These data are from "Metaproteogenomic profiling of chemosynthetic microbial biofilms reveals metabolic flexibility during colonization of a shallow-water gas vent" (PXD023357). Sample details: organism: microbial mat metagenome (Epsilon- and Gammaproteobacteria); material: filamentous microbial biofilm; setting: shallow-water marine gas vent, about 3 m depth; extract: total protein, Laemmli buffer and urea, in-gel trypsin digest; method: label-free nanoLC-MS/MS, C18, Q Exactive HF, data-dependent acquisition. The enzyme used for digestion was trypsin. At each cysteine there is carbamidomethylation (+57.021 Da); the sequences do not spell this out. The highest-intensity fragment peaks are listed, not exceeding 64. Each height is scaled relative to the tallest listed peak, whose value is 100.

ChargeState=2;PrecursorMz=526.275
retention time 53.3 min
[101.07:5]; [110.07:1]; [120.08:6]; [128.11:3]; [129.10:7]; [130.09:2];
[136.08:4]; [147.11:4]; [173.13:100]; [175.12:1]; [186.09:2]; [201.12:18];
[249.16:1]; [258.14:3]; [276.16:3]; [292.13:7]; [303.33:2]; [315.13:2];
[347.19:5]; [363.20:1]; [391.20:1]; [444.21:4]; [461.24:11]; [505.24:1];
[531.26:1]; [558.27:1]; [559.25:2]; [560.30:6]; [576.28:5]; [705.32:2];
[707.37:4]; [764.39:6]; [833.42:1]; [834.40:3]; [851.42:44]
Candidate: TVSGFVNAEK (confidence 0.99)
Mods: none
Molecular formula: C46H74N12O16
Monoisotopic mass: 1050.5346 Da
Share of listed intensity explained: 88%
Backbone bonds with an ion: 8 of 9
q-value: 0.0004
Fragment annotation:
F immonium 120.08
y1-18 129.10
y1-17 130.09
y1 147.11
a2 173.13
int NA 186.09
b2 201.12
y2-18 258.14
y2 276.16
int SGF 292.13
int NAE 315.13
y3 347.19
int VSGF 391.20
y4-17 444.21
y4 461.24
y5 560.30
y6 707.37
y7 764.39
y8-18 833.42
y8-17 834.40
y8 851.42